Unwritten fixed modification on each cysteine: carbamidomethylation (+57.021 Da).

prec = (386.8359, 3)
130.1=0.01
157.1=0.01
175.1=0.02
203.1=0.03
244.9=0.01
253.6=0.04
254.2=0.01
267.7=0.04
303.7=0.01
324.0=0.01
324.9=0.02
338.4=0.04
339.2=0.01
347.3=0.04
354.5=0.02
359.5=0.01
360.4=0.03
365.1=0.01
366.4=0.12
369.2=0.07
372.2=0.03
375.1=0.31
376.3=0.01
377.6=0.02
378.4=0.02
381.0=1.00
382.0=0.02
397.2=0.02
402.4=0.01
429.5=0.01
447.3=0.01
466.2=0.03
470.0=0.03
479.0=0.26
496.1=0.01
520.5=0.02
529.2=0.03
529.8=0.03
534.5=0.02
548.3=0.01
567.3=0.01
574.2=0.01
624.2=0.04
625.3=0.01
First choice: (pyro)-QGNDHGTQYR (high)
Modifications: cyclisation to pyroglutamate on the N-terminus
Calculated monoisotopic mass: 1157.4850 Da
Precursor error: +0.8 ppm
Share of listed intensity explained: 6%
Precursor neutral mass: 1157.486 Da
Identified fragments: 175.1 is y1; 466.2 is y3; 624.2 is y5; 347.3 is b7^2+; 625.3 is y5 13C

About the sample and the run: Species: Escherichia coli. Sample conditions: method: C18 nanoLC, Orbitrap Fusion Lumos, positive mode, DDA CID. Proteolysis: trypsin. Fragmentation was carried out by CID. Fragment masses are of low resolution, good to about 0.5 m/z.